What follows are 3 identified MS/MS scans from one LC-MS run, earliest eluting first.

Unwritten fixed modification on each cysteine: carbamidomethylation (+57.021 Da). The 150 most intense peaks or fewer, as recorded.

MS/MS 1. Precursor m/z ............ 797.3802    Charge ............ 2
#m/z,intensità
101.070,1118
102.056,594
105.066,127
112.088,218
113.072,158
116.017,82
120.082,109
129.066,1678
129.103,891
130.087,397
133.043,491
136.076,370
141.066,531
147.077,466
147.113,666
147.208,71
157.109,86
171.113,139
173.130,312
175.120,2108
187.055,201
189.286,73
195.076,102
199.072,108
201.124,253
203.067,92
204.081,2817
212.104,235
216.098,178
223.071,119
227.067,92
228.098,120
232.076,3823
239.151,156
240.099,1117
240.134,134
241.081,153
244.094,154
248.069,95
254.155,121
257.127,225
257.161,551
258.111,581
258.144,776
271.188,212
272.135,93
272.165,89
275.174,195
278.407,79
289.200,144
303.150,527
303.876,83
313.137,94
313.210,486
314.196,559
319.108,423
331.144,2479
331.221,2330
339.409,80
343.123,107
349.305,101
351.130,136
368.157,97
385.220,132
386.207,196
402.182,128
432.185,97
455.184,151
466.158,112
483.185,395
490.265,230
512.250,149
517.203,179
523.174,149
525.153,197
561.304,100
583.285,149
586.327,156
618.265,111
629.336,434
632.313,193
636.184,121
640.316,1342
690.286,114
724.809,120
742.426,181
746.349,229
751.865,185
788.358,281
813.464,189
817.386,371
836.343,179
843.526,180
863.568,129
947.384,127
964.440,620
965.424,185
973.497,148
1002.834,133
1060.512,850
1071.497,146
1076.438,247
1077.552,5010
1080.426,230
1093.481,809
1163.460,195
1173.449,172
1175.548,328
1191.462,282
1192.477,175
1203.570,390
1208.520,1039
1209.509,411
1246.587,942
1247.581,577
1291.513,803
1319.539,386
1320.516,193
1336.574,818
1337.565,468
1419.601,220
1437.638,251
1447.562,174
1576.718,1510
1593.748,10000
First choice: CAVADSCAISLDRR
Estimated confidence: 90%
Peak assignments: 112.088 -> immonium R-17 | 133.043 -> a1 | 157.109 -> y1-18 | 175.120 -> y1 | 204.081 -> a2 | 232.076 -> b2 | 303.150 -> a3 | 313.137 -> b3-18 | 313.210 -> y2-18 | 314.196 -> y2-17 | 319.108 -> internal SCA | 331.144 -> b3 | 331.221 -> y2 | 385.220 -> internal LDR | 402.182 -> b4 | 629.336 -> y5-17 | 632.313 -> y11^2+ | 742.426 -> y6-17 | 813.464 -> y7-17 | 973.497 -> y8-17 | 1077.552 -> y9 | 1175.548 -> y10-17 | 1246.587 -> y11-17 | 1247.581 -> y11-17 iso1 | 1593.748 -> precursor

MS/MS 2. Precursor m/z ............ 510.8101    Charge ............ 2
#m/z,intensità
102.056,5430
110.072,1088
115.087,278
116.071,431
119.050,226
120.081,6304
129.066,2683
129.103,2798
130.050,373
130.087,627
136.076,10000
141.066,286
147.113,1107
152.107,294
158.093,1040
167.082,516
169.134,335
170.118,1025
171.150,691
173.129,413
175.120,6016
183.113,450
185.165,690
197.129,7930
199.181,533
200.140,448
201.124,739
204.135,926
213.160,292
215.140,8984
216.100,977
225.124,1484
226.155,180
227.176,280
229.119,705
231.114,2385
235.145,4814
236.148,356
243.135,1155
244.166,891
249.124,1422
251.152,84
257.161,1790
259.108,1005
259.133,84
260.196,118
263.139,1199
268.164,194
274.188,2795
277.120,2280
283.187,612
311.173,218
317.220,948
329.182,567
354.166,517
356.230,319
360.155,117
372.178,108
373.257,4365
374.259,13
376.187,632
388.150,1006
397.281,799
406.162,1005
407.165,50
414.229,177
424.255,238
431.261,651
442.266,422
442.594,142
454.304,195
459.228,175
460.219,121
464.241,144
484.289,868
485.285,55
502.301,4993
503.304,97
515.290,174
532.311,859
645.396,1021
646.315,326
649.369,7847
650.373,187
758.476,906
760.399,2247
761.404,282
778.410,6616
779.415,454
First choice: YVILTNLGK
Estimated confidence: 99%
Peak assignments: 129.103 -> y1-18 | 130.087 -> y1-17 | 136.076 -> immonium Y | 147.113 -> y1 | 204.135 -> y2 | 235.145 -> a2 | 236.148 -> a2 iso1 | 263.139 -> b2 | 311.173 -> internal LTN-18 | 317.220 -> y3 | 329.182 -> internal LTN | 431.261 -> y4 | 442.266 -> internal ILTN | 502.301 -> precursor-17^2+ | 532.311 -> y5 | 645.396 -> y6 | 758.476 -> y7
Probably mixed in: EIEFEVVR (2+), giving 175.120 -> y1 | 243.135 -> b2 | 274.188 -> y2 | 372.178 -> b3 | 373.257 -> y3 | 649.369 -> y5 | 778.410 -> y6

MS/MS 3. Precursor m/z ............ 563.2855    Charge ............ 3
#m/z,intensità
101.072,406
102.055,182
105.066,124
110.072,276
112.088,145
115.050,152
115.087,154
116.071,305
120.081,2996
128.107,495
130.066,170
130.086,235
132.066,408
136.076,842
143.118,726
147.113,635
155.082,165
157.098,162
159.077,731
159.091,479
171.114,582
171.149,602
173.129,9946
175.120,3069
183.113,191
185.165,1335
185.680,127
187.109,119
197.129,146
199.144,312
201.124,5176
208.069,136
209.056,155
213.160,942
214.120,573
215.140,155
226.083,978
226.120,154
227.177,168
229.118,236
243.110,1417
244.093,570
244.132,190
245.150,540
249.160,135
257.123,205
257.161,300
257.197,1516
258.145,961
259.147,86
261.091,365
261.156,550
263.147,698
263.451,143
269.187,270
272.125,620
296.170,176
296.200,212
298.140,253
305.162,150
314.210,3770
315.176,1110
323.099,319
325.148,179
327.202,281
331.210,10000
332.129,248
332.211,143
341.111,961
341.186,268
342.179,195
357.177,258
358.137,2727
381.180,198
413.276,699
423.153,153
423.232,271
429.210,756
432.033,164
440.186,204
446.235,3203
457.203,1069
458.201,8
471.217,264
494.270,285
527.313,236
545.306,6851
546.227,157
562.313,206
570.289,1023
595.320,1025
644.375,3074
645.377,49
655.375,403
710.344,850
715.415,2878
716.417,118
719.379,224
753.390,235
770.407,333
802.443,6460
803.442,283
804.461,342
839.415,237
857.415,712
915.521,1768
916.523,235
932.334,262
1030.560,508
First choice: IVMEASTVFDTATFR
Estimated confidence: 90%
Peak assignments: 102.055 -> immonium E | 112.088 -> immonium R-17 | 120.081 -> immonium F | 175.120 -> y1 | 185.165 -> a2 | 213.160 -> b2 | 305.162 -> y2-17 | 423.232 -> y3 | 429.210 -> y7^2+ | 494.270 -> y4 | 595.320 -> y5 | 710.344 -> y6 | 839.415 -> y7-18 | 857.415 -> y7
Probably mixed in: SILVNQDISAVVDGVR (3+), giving 201.124 -> b2 | 331.210 -> y3 | 413.276 -> b4 | 446.235 -> y4 | 545.306 -> y5 | 644.375 -> y6 | 655.375 -> b6 | 770.407 -> b7 | 802.443 -> y8 | 915.521 -> y9

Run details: Sample details: material: cell pellet. The protein sample was treated with trypsin for digestion. Instrument of acquisition: Q Exactive.